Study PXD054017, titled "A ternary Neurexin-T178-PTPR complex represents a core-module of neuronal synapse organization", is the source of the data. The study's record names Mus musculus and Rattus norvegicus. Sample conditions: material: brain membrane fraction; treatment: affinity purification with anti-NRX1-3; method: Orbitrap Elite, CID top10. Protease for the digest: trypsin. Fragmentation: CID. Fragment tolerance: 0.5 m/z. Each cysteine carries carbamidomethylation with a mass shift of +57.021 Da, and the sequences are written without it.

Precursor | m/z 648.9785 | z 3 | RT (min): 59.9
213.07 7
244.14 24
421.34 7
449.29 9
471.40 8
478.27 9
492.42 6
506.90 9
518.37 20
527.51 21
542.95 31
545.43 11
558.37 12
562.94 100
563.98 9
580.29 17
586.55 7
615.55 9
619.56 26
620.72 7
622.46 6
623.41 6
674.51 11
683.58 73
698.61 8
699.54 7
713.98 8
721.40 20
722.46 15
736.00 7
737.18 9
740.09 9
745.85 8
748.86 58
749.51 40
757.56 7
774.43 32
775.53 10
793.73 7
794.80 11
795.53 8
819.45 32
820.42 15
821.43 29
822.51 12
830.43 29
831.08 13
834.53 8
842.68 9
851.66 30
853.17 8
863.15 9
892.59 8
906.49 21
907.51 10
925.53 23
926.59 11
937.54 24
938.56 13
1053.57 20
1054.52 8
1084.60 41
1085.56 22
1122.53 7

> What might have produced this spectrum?
GDLYMAGLAQGM(+15.99)YSNLPK [high, 99%]

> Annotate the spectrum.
[(244.14, "y2"), (471.40, "y4"), (558.37, "y5"), (721.40, "y6"), (925.53, "y8"), (1053.57, "y9"), (527.51, "y9(2+)"), (562.94, "y10(2+)"), (619.56, "y11(2+)"), (683.58, "y13(2+)"), (748.86, "y14(2+)"), (830.43, "y15(2+)"), (449.29, "b4"), (580.29, "b5"), (821.43, "b8"), (892.59, "b9"), (794.80, "b15(2+)"), (851.66, "b16(2+)"), (518.37, "y9-H2O(2+)"), (674.51, "y13-H2O(2+)"), (740.09, "y14-H2O(2+)"), (421.34, "a4"), (822.51, "b8 M+1"), (926.59, "y8 M+1"), (1054.52, "y9 M+1")]